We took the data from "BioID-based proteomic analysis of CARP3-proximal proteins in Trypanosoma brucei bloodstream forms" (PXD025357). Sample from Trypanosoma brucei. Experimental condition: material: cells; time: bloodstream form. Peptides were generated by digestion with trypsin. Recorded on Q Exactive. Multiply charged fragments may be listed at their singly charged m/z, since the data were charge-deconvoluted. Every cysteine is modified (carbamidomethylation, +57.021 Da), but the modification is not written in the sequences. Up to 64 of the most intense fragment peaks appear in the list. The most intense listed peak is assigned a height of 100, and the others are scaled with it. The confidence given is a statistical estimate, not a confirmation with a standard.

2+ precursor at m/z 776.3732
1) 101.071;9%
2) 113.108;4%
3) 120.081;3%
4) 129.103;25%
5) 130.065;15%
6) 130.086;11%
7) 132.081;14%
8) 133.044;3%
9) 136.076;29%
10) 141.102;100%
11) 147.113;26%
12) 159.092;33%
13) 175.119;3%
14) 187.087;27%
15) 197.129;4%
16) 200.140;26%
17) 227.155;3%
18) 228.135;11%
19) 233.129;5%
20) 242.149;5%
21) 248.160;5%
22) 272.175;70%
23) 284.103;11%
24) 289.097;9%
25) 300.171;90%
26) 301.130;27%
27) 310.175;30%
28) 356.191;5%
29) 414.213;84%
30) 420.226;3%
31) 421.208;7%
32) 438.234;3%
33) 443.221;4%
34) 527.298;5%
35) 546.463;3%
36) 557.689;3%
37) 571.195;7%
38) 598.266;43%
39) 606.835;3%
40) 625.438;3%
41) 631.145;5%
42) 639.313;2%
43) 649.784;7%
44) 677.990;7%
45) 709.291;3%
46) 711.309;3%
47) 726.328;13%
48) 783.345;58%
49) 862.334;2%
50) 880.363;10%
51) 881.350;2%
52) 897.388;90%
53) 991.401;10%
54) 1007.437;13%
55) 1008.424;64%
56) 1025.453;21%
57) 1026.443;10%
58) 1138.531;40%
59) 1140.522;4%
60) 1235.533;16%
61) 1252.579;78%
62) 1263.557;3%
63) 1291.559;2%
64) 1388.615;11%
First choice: LWNLQNGQCQYK (high)
Modified residues: only the fixed ones
Error: +1.2 ppm
Matched intensity: 76%
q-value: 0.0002
Protein's organism: Trypanosoma brucei
Order taken from the database: L1-W2
Peak labels:
mz,ion
101.071,imm(Q)
129.103,y(1)-H2O
130.086,y(1)-NH3
133.044,imm(C(cam))
136.076,imm(Y)
147.113,y(1)
159.092,imm(W)
200.140,int(NL-CO)
228.135,int(NL)
242.149,int(LQ)
272.175,a(2)
289.097,int(QC)
300.171,b(2)
301.130,int(WN)
310.175,y(2)
356.191,int(NLQ)
414.213,b(3)
420.226,y(3)-H2O
421.208,y(3)-NH3
438.234,y(3)
527.298,b(4)
598.266,y(4)
709.291,y(5)-NH3
726.328,y(5)
783.345,y(6)
880.363,y(7)-NH3
897.388,y(7)
1008.424,y(8)-NH3
1025.453,y(8)
1138.531,y(9)
1252.579,y(10)
1388.615,b(11)-NH3